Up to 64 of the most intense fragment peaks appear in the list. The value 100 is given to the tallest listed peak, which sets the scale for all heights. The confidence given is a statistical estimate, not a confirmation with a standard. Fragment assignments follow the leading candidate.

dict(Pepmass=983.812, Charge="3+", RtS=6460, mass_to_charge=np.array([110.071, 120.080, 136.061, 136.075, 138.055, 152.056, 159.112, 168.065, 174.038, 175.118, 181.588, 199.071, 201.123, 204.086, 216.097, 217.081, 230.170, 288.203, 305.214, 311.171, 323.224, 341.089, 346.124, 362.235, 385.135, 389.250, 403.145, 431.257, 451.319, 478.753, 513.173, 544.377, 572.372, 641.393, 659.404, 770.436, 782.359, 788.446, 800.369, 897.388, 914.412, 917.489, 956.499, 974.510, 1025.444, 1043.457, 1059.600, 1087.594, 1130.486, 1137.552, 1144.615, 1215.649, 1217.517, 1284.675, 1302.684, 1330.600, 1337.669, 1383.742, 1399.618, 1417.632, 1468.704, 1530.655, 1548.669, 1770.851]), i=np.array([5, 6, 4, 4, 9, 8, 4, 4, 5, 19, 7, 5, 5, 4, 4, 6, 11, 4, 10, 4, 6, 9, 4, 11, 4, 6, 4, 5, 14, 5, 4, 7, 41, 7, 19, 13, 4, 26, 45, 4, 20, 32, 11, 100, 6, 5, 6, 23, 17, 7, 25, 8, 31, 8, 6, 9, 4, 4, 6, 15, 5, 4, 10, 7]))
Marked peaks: y_1 +R (175.118), y_2 +I (288.203), y_3 +T (389.250), y_6 +PY(+79.97)A (800.369), y_7 +N (914.412), y_8 +E (1043.457), y_9 +S (1130.486), y_10 +S (1217.517), y_11 +L (1330.600), y_12 +S (1417.632), y_13 +M (1548.669), b_1 +(+304.21)-G (362.235), b_3 +PI (572.372), b_4 +S (659.404), b_5 +E (788.446), b_6 +E (917.489), b_7 +G (974.510), b_8 +L (1087.594), b_9 +G (1144.615), b_10 +A (1215.649), b_11 +S (1302.684), y_6-H2O (782.359), y_7-NH3 (897.388), y_8-H2O (1025.444), y_12-H2O (1399.618), y_13-H2O (1530.655), b_4-H2O (641.393), b_5-H2O (770.436), b_7-H2O (956.499), b_11-H2O (1284.675), b_12-H2O (1383.742), a_3 (544.377), a_8 (1059.600), internal SE-H2O (199.071), internal IS (201.123), internal GAS (216.097), internal SE (217.081), internal PY(+79.97) (341.089), internal SEE (346.124), internal SEEG (403.145), internal PY(+79.97)AT (513.173), immonium Y (136.075), cleaved tag (305.214)
First choice: (+304.21)-GPISEEGLGASVMSLSSENPY(+79.97)ATIR
Confidence in the match: very high, 99%
Mods: a TMTpro tag on the N-terminus and phosphorylation on Y21
Calculated monoisotopic mass: 2948.4163 Da
Matched intensity: 83%
Protein match: Platelet endothelial aggregation receptor 1 (Pear1, Q8VIK5)
Species: Mus musculus
Order not fixed by the main ion series: P2-I3, P20-A22

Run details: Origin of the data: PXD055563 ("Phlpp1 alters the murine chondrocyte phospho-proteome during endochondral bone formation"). Species of origin: Mus musculus. Recorded for this sample: material: chondrocytes; extract: phosphopeptide enriched (Fe-NTA); fraction: 07. Protease used: trypsin. Note that the instrument was Orbitrap Fusion Lumos.